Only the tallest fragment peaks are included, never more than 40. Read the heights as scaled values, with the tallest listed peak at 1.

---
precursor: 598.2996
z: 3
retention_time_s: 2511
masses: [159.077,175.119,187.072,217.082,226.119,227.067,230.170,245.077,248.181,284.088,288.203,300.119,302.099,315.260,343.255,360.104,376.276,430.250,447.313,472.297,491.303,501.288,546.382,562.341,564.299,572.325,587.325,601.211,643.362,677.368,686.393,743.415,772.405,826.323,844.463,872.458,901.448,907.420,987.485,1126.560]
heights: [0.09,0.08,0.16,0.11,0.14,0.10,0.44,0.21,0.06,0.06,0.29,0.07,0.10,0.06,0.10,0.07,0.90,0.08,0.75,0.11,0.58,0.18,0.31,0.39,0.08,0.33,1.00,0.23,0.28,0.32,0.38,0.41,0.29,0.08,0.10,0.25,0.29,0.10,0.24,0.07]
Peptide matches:
* [+229.1629]-IEDVGEDEDADK[+229.1629] [99%]
Modifications: a TMT 6/10/11-plex tag on the N-terminus and a TMT 6/10/11-plex tag on K12
Calculated mass: 1791.8780 Da
Mass error: -0.6 ppm
Matched intensity: 62%
Bond coverage: 11 of 11
Protein: Heat shock protein 83 (Hsp83, P02828)
Residues: 243-254
Peak labels: y1 376.28, y2 491.30, y3 562.34, y4 677.37, b1 343.26, b2 472.30, b3 587.33, b4 686.39, b5 743.42, b6 872.46, b7 987.49, a1 315.26, a6 844.46, internal-GE-CO 159.08, internal-GE 187.07, internal-ED-CO 217.08, internal-ED-H2O 227.07, internal-ED 245.08, internal-GED-H2O 284.09, internal-GED 302.10, internal-DED 360.10, whole tag 230.17

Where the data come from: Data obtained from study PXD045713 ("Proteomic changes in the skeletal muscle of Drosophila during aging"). Origin (species): Drosophila melanogaster. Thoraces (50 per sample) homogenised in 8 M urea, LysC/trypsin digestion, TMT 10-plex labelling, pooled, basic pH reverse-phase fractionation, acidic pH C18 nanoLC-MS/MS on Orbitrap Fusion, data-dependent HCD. Sample details: run type: fraction series; strain: w1118; material: thorax (skeletal muscle), male; mixed conditions: age 1 week and 8 weeks; fraction: 15. Digested with trypsin. MS instrument: Orbitrap Fusion | fragmentation: HCD.